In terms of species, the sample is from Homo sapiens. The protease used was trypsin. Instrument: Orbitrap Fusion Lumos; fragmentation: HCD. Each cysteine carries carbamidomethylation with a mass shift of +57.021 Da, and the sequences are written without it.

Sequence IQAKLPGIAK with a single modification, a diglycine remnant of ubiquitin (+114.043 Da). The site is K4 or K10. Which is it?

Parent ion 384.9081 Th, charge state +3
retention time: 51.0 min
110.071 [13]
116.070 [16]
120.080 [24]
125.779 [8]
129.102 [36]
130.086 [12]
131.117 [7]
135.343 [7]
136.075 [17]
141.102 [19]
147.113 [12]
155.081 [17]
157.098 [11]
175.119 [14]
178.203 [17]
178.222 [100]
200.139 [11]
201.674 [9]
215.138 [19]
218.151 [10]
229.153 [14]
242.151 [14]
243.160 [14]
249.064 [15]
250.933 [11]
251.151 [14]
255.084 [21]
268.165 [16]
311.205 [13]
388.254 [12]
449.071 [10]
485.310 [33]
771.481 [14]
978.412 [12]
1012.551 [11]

Putting the modification on K4 matches y1 at 147.113, y5^2 at 243.160 and y5 at 485.310; putting it on K10 does not. The peptide is IQAK[+114.0429]LPGIAK, with the modification on K4.

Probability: 0.99
Fragment ions:
y1-H2O 129.102
y5 485.310
y5^2 243.160
b2 242.151
y1 147.113
y4 388.254
y1-NH3 130.086
y2-H2O 200.139
y2 218.151